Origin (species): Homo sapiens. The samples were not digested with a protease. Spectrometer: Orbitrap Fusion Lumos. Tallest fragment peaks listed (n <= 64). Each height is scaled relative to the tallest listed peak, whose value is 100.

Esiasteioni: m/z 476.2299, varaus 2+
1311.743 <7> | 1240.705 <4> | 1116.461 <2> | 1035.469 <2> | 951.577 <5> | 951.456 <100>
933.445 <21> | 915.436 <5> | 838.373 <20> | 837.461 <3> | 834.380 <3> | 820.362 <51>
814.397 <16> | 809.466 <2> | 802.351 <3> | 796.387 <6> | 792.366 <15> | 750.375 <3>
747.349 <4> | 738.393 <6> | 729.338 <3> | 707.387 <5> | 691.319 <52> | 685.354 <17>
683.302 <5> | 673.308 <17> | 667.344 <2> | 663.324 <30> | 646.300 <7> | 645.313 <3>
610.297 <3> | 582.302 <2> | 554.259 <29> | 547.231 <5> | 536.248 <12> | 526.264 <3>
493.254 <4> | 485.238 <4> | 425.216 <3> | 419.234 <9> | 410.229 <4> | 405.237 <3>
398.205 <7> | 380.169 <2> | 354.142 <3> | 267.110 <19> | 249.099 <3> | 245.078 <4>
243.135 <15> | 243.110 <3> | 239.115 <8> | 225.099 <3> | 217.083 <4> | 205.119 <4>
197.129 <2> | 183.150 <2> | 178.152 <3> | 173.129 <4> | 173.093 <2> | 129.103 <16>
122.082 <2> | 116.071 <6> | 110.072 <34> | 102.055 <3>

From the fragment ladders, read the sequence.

From precursor m/z 476.2299 and charge 2+, the neutral mass comes to 950.445 Da.

y series (read from the C-terminus; start 19.018, water plus a proton):
y 398.205: +379.187 = an unresolved gap
y 485.238: +87.033 = S
y 685.354: +200.116 = tentatively L/I + S, or T + V, order unknown
y 814.397: +129.043 = E
What remains between the final y ion and the whole peptide (MH+)? 137.06 = H

b ladder, starting at 1.007 for a proton, read from the N-terminus:
b2 267.110: +266.103 = tentatively E + H, order unknown
b3 354.142: +87.032 = S
b5 554.259: +200.117 = tentatively L/I + S, or T + V, order unknown
b6 691.319: +137.060 = H
b7 820.362: +129.043 = E
Difference between MH+ less water and the last b ion: 113.08 = L/I

Joining the ladders at b 354.142 and y 485.238: 113.08 = L/I

The matched peptide is HESLSHEL, calculated mass 950.446 Da. The steps do not tell L from I, so the letters chosen there are not shown by the ladders.

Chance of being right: 0.99
What each peak is:
102.06,immonium E
110.07,immonium H
217.08,internal-ES
225.10,internal-SH
239.12,a2
243.14,y2-H2O
249.10,b2-H2O
267.11,b2
354.14,b3
398.21,y3
425.22,internal-SLSH
485.24,y4
526.26,a5
536.25,b5-H2O
554.26,b5
663.32,a6
667.34,y6-H2O
673.31,b6-H2O
685.35,y6
691.32,b6
792.37,a7
796.39,y7-H2O
802.35,b7-H2O
814.40,y7
820.36,b7
951.46,prec